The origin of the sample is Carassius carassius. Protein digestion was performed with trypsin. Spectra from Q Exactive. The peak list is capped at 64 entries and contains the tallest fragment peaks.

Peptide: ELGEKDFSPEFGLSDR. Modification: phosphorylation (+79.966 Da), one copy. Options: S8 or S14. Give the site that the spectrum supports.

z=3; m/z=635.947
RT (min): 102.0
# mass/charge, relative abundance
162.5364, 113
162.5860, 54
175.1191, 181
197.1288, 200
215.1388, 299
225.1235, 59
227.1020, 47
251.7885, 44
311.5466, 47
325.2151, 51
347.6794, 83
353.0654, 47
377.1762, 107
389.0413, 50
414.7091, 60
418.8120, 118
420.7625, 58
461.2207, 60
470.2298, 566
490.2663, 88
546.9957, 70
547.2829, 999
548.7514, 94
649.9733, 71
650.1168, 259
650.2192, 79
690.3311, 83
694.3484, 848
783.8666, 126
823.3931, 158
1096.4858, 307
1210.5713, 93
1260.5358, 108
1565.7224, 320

Assigned site S8: ELGEKDFS[Phospho]PEFGLSDR. With the modification on S8 there is a fit to y5 at 547.2829, y6 at 694.3484 and y7 at 823.3931; with it on S14 there is not.

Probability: 0.99
Explained peaks: 175.12 (y1), 215.14 (a2), 225.12 (b2-H2O), 227.10 (int PE), 347.68 (y6++), 377.18 (y3), 490.27 (y4), 547.28 (y5), 690.33 (y12-H3PO4++), 694.35 (y6), 823.39 (y7), 1565.72 (y14-H3PO4)